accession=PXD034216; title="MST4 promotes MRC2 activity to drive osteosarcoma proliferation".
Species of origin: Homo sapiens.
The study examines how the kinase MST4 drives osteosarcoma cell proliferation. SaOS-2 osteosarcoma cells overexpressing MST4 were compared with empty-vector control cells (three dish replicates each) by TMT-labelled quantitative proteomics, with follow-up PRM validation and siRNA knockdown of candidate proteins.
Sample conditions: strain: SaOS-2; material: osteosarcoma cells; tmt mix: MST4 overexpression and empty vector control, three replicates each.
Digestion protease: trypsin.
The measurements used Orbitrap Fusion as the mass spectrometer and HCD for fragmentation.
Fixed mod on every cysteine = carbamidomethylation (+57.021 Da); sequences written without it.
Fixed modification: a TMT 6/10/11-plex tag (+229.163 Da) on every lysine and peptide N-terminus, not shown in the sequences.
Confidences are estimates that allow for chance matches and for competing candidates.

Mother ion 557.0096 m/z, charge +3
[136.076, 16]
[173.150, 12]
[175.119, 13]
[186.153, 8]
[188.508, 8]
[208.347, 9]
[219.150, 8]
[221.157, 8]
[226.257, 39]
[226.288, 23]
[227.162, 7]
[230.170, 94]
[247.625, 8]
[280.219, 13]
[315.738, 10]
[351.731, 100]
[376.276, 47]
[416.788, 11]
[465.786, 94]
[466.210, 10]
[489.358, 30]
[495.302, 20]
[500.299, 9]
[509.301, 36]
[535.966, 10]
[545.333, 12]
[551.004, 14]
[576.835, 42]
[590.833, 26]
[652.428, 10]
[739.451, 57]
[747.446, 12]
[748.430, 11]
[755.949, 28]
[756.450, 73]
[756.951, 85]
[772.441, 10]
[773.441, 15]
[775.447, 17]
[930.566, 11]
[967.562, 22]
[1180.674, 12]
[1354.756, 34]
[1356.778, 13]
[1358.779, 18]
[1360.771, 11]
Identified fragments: 136.08 imm Y | 230.17 intact tag | 351.73 b2++ | 376.28 y1 | 465.79 b4++ | 489.36 y2 | 500.30 b5-H2O++ | 509.30 b5++ | 551.00 precursor-H2O+++ | 590.83 b6++ | 652.43 y3 | 739.45 y4 | 930.57 b4 | 967.56 y6 | 1180.67 b6
Putative IDs:
* KDLDSYLK (prob. 99%)
Mods: only the fixed ones
Theoretical neutral mass: 1668.0067 Da
Error: +0.2 ppm
Bond coverage: 5 of 7
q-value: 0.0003
Protein: CCR4-NOT transcription complex subunit 1 (CNOT1, A5YKK6)
Protein positions: 2178-2185
Taxon: Homo sapiens
Precursor neutral mass: 1668.007 Da